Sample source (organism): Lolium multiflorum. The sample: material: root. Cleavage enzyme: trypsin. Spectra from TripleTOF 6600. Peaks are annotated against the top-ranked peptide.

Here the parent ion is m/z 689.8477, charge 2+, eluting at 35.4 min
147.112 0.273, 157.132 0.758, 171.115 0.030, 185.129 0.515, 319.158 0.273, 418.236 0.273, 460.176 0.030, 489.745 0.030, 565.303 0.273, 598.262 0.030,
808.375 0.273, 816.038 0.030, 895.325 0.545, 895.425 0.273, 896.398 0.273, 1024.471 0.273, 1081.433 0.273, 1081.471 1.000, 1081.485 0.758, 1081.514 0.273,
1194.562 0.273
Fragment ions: {"147.112": "y(1) +K", "319.158": "y(3) +GD", "418.236": "y(4) +V", "565.303": "y(5) +F", "808.375": "y(7) +NE", "895.425": "y(8) +S", "1024.471": "y(9) +E", "1081.485": "y(10) +G", "1194.562": "y(11) +L", "185.129": "b(2) +AL", "157.132": "a(2)", "171.115": "LG internal", "460.176": "ESNE internal"}
Rank 1: ALLGESNEFVGDK
Estimated probability: 99%
Mods: none
Chemical formula: C60H95N15O22
Monoisotopic mass: 1377.6776 Da
Mass error: +2.3 ppm
Matched intensity: 64%
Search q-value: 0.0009
Measured neutral mass: 1377.681 Da
Residues the ladder does not order: A1-L2, N7-E8, G11-D12